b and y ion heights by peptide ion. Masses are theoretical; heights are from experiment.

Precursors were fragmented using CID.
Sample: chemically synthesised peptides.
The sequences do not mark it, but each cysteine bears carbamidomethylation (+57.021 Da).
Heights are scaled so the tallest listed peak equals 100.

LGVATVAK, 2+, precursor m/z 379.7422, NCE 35
147.113:3 "y1", 171.113:40 "b2", 218.150:4 "y2", 270.181:22 "b3", 294.689:20 "y6^2+",
317.218:4 "y3", 341.218:10 "b4", 418.266:27 "y4", 442.266:2 "b5", 489.303:98 "y5",
541.334:1 "b6", 588.372:100 "y6", 612.372:2 "b7", 645.393:90 "y7"

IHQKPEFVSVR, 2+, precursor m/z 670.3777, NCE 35
251.150:37 "b2", 361.219:8 "y3", 379.209:29 "b3", 460.288:2 "y4", 490.272:2 "b8^2+",
507.304:10 "b4", 545.306:6 "y9^2+", 607.356:7 "y5", 613.836:46 "y10^2+", 733.399:3 "b6",
736.399:1 "y6", 833.452:100 "y7", 880.468:1 "b7", 961.547:41 "y8", 979.536:3 "b8",
1089.605:58 "y9", 1165.636:3 "b10"

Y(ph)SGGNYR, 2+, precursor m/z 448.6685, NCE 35
175.119:33 "y1", 283.638:4 "y5^2+", 327.154:13 "y6^2+", 331.069:42 "b2", 338.182:10 "y2",
388.090:10 "b3", 509.247:17 "y4", 559.155:11 "b5", 566.268:100 "y5", 653.300:11 "y6",
722.218:18 "b6"

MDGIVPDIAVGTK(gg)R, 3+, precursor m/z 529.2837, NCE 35
175.119:2 "y1", 247.075:23 "b2", 259.656:3 "y3^2+", 288.167:3 "y4^2+", 304.096:10 "b3",
337.701:15 "y5^2+", 373.219:8 "y6^2+", 417.180:24 "b4", 429.761:5 "y7^2+", 516.249:11 "b5",
518.305:15 "y3", 535.801:26 "y9^2+", 575.326:71 "y4", 641.878:8 "y11^2+", 670.388:81 "y12^2+",
674.394:26 "y5", 728.328:100 "b7", 745.432:11 "y6", 841.412:11 "b8", 858.516:3 "y7",
912.450:21 "b9", 1070.595:6 "y9"

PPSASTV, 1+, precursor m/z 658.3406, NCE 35
195.113:4 "b2", 219.134:2 "y2", 282.145:22 "b3", 306.166:2 "y3", 353.182:56 "b4",
377.203:2 "y4", 440.214:64 "b5", 464.235:2 "y5", 541.262:44 "b6", 561.288:100 "y6"

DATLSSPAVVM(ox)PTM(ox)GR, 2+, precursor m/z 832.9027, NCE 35
288.119:3 "b3", 401.203:4 "b4", 488.235:4 "b5", 545.773:8 "y10^2+", 575.267:8 "b6",
577.276:59 "y5", 589.289:5 "y11^2+", 632.805:2 "y12^2+", 672.320:1 "b7", 689.347:10 "y13^2+",
724.312:51 "y6", 739.871:9 "y14^2+", 743.357:4 "b8", 775.389:10 "y15^2+", 823.380:48 "y7",
842.425:4 "b9", 922.448:14 "y8", 941.494:17 "b10", 993.486:4 "y9", 1088.529:30 "b11",
1090.538:100 "y10", 1177.570:26 "y11", 1264.602:20 "y12", 1433.665:2 "b14", 1490.687:2 "b15"

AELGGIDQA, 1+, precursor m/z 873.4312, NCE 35
314.171:2 "b3", 333.140:3 "y3", 371.193:1 "b4", 428.214:7 "b5", 446.225:3 "y4",
503.246:7 "y5", 541.298:39 "b6", 560.267:28 "y6", 656.325:54 "b7", 673.352:82 "y7",
784.384:100 "b8", 802.394:3 "y8"

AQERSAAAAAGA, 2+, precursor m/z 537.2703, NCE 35
200.103:2 "b2", 218.114:7 "y3", 289.151:5 "y4", 360.188:6 "y5", 393.199:5 "b8^2+",
428.717:44 "b9^2+", 431.225:3 "y6", 464.236:100 "b10^2+", 485.247:5 "b4", 492.746:68 "b11^2+",
501.752:4 "y11^2+", 502.262:2 "y7", 643.316:4 "b6", 714.353:9 "b7", 785.390:17 "b8",
856.427:29 "b9", 874.438:2 "y10", 927.464:6 "b10"

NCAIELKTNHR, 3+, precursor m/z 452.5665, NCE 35
275.081:17 "b2", 328.185:2 "y5^2+", 346.118:5 "b3", 384.727:14 "y6^2+", 426.221:2 "y3",
505.791:26 "y8^2+", 527.268:3 "y4", 541.309:100 "y9^2+", 588.245:3 "b5", 591.290:1 "b10^2+",
621.325:14 "y10^2+"

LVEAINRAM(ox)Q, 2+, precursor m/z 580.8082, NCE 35
213.160:19 "b2", 294.112:46 "y2", 318.150:1 "y5^2+", 342.202:15 "b3", 365.149:20 "y3",
374.692:4 "y6^2+", 398.737:3 "b7^2+", 410.211:3 "y7^2+", 413.239:34 "b4", 434.256:12 "b8^2+",
474.732:33 "y8^2+", 507.774:47 "b9^2+", 521.250:25 "y4", 524.266:8 "y9^2+", 526.324:39 "b5",
635.293:100 "y5", 640.366:10 "b6", 748.377:59 "y6", 796.468:62 "b7", 819.414:41 "y7",
867.505:85 "b8", 948.457:62 "y8", 1014.540:76 "b9"

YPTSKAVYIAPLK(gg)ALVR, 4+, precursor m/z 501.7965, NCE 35
175.119:8 "y1", 229.658:2 "y4^2+", 234.154:1 "y5^3+", 261.123:11 "b2", 274.187:18 "y2",
304.199:1 "y7^3+", 324.671:2 "b6^2+", 327.878:1 "y8^3+", 350.727:32 "y5^2+", 362.171:2 "b3",
365.573:1 "y9^3+", 374.205:7 "b7^2+", 387.271:37 "y3", 407.269:1 "y6^2+", 419.927:5 "y10^3+",
452.950:14 "y11^3+", 455.795:55 "y7^2+", 458.309:100 "y4", 476.629:3 "y12^3+", 491.314:28 "y8^2+",
512.279:7 "b9^2+", 516.292:26 "b13^3+", 519.328:2 "y13^3+", 539.971:20 "b14^3+", 547.856:24 "y9^2+",
548.338:21 "y14^3+", 577.298:12 "b5", 582.021:71 "y15^3+", 596.324:16 "b11^2+", 610.689:8 "b16^3+",
614.372:67 "y16^3+", 629.388:18 "y10^2+", 648.335:2 "b6", 652.866:21 "b12^2+", 678.922:8 "y11^2+",
700.446:9 "y5", 714.440:2 "y12^2+", 747.404:5 "b7", 773.935:3 "b13^2+", 809.454:2 "b14^2+",
813.531:2 "y6", 822.004:1 "y14^2+", 865.996:3 "b15^2+", 910.583:8 "y7", 981.620:3 "y8",
1023.551:3 "b9", 1094.704:8 "y9"

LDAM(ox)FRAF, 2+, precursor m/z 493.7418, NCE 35
166.086:18 "y1", 229.118:48 "b2", 237.123:16 "y2", 300.155:16 "b3", 344.168:5 "y5^2+",
375.684:8 "b6^2+", 379.686:79 "y6^2+", 393.224:31 "y3", 411.202:33 "b7^2+", 437.200:9 "y7^2+",
447.191:26 "b4", 540.293:80 "y4", 594.259:10 "b5", 687.328:37 "y5", 750.360:26 "b6",
758.365:100 "y6", 821.397:23 "b7", 873.392:28 "y7"